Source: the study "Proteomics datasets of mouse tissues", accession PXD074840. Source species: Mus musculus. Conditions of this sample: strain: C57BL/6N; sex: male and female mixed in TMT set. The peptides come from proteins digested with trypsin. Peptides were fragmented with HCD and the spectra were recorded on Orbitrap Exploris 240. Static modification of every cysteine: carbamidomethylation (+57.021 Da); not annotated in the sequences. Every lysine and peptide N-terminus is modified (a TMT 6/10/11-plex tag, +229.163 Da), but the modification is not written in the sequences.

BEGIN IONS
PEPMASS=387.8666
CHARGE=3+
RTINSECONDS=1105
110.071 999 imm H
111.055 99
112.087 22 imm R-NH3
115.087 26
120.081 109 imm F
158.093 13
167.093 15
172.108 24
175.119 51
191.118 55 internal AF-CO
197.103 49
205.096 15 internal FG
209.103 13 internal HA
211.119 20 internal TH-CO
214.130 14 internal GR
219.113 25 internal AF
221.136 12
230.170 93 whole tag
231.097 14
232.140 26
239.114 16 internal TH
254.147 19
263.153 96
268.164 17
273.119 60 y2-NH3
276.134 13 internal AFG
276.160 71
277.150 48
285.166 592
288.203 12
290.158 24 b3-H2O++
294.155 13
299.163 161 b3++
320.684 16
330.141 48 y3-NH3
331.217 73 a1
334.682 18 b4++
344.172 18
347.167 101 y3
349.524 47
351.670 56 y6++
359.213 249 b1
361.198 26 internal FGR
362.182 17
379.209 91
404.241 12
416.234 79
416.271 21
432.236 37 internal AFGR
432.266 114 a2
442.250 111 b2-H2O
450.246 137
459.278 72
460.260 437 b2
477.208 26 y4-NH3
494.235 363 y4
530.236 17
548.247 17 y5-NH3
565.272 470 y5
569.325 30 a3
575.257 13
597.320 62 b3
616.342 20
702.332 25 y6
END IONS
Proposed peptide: ETHAFGRD (confident, 99%)
PTMs: only the fixed ones; Elemental formula: C47[13C]4H77N14[15N]O16; Monoisotopic mass: 1160.5777 Da; Matched intensity: 69%; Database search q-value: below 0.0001; Neutral mass: 1160.578 Da; Order not shown by the fragments: G6-D8